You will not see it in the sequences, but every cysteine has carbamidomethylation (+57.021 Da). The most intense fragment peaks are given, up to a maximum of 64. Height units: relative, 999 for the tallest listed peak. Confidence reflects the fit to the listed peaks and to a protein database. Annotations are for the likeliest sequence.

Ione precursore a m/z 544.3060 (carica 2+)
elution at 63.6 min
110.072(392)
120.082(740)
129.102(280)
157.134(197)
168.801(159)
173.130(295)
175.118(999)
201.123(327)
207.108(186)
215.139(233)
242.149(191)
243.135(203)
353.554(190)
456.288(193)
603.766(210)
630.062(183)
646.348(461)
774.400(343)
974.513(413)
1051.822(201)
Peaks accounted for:
* 175.12 = y1 +R
* 646.35 = y4 +WWV
* 774.40 = y5 +Q
* 974.51 = y7 +SL
* 201.12 = b2 +LS
* 173.13 = a2
* 242.15 = int. LQ
First choice: LSLQWWVR 99%
PTMs: none
Calculated mass: 1086.5974 Da
Intensity explained: 47%
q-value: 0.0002
Protein match: Valine--tRNA ligase (valS, P9WFS9)
Location: 366-373
Organism: Mycobacterium tuberculosis
Precursor neutral mass: 1086.597 Da

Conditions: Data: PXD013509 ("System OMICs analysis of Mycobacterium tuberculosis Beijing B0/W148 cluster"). Species sampled: Mycobacterium tuberculosis. Sample conditions: material: cells; medium: Middlebrook 7H9 with OADC; extract: whole-cell lysate, in-gel trypsin digest. The proteins underwent trypsin digestion. The instrument in this experiment was Q Exactive.